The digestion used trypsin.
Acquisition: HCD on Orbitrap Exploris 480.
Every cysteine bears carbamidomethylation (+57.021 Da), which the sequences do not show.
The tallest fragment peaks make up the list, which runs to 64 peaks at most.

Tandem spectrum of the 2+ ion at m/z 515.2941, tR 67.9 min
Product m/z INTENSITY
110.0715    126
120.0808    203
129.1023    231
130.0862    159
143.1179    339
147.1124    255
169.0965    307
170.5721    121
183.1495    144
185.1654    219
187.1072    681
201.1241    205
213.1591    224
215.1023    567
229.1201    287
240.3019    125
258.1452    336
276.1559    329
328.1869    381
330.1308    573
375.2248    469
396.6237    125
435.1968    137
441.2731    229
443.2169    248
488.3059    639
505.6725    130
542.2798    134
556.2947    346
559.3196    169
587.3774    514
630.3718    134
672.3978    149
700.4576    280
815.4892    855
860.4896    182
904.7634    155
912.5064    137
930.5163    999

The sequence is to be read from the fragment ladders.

The neutral mass calculated from the precursor m/z 515.2941 and charge 2+ is 1028.574 Da.

The y ladder begins at 19.018 (water plus a proton) and is read from the C-terminus:
y1 147.1124: +128.0946 = K
y2 276.1559: +129.0435 = E
y3 375.2248: +99.0689 = V
y4 488.3059: +113.0811 = L/I
y5 587.3774: +99.0715 = V
y6 700.4576: +113.0802 = L/I
y7 815.4892: +115.0316 = D
y8 930.5163: +115.0271 = D
Gap from the last y ion to MH+: 99.06 = V

Series: b; read from: N-terminus; start: a proton (1.007):
b2 215.1023: +214.0950 = perhaps D + V (order unknown)
b3 330.1308: +115.0285 = D
b4 443.2169: +113.0861 = L/I
b5 542.2798: +99.0629 = V

VDDLVLVEK matches; calculated mass 1028.575 Da. The steps do not tell L from I, so the letters chosen there are not shown by the ladders.

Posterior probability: 99%
Matched peaks: 129.1023 y1-18 | 130.0862 y1-17 | 147.1124 y1 | 185.1654 int LV-28 | 187.1072 a2 | 201.1241 int DL-28 | 213.1591 int LV | 215.1023 b2 | 229.1201 int DL | 258.1452 y2-18 | 276.1559 y2 | 328.1869 int DLV | 330.1308 b3 | 375.2248 y3 | 441.2731 int DLVL | 443.2169 b4 | 488.3059 y4 | 542.2798 b5 | 587.3774 y5 | 700.4576 y6 | 815.4892 y7 | 912.5064 y8-18 | 930.5163 y8